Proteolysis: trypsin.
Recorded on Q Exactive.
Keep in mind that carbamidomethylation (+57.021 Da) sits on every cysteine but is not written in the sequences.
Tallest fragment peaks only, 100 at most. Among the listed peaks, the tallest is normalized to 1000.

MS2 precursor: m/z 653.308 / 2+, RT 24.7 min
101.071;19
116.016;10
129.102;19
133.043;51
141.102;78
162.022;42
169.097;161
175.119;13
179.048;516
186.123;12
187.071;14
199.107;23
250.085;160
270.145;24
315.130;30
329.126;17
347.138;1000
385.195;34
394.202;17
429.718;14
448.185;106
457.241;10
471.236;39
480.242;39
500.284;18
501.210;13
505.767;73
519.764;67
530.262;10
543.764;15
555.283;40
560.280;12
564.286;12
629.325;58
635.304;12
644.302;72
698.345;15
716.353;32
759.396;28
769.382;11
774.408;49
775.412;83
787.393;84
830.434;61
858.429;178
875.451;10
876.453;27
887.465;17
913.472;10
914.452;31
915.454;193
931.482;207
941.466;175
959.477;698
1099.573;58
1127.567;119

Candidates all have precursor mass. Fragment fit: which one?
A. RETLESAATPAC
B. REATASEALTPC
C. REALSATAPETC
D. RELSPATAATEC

A, sequence RETLESAATPAC.

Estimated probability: 99%
Peaks accounted for:
133.043	C(cam) immonium
141.102	int(PA-28)
169.097	int(PA)
179.048	y1
199.107	int(TP)
250.085	y2
270.145	int(ATP)
329.126	y3-18
347.138	y3
385.195	b7-18^2
394.202	b7^2
429.718	b8^2
448.185	y4
471.236	b9-18^2
480.242	b9^2
500.284	b4
501.210	y5-18
519.764	b10-18^2
555.283	b11-18^2
564.286	b11^2
629.325	b5
644.302	p-18^2
698.345	b6-18
716.353	b6
759.396	a7
769.382	b7-18
787.393	b7
830.434	a8
858.429	b8
931.482	a9
941.466	b9-18
959.477	b9
1099.573	a11
1127.567	b11